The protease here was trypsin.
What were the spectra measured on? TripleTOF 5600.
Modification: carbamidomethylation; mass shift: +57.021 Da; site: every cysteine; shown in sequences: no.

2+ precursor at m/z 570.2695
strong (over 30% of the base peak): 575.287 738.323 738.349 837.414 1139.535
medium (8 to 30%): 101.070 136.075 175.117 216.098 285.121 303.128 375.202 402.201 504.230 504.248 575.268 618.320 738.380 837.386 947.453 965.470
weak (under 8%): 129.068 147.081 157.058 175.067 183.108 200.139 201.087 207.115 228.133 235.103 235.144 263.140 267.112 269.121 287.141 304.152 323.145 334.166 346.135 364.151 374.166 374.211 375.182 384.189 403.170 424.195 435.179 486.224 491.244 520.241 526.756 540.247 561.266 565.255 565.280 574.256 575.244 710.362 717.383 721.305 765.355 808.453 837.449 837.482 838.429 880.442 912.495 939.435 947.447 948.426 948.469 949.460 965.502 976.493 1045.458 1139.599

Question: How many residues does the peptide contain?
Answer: 10 residues in total.

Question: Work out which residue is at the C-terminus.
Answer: Residue: arginine (R).

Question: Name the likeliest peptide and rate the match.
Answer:
1) SSQVYAEAER | 0.99

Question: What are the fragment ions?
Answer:
y1 175.117
y2 304.152
y3 375.202
y4 504.248
y5 575.287
y6 738.349
y7 837.414
y8 965.470
y9 2+ 526.756
b2 175.067
b3 303.128
b4 402.201
b5 565.255
b7 765.355
y2-NH3 287.141
y4-H2O 486.224
y6-NH3 721.305
y8-H2O 947.453
b2-H2O 157.058
b3-H2O 285.121
b4-H2O 384.189
b9-H2O 947.447
b9-NH3 948.426
a2 147.081
parent-H2O 2+ 561.266
parent 1139.535
internal QV-CO 200.139
internal AE 201.087
internal SQ 216.098
internal QV 228.133
internal VY-CO 235.144
internal VY 263.140
internal YAE-H2O 346.135
internal YAE 364.151
imm. Q 101.070
imm. Y 136.075
y7 isotope 838.429
y8-H2O isotope 948.469

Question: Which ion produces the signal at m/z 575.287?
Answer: The peak at m/z 575.287 is assigned to y5, which represents the last 5 residues (AEAER), charge 1+.

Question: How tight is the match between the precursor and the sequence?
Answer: By calculation the m/z is 570.2700, which means an error of -0.9 ppm.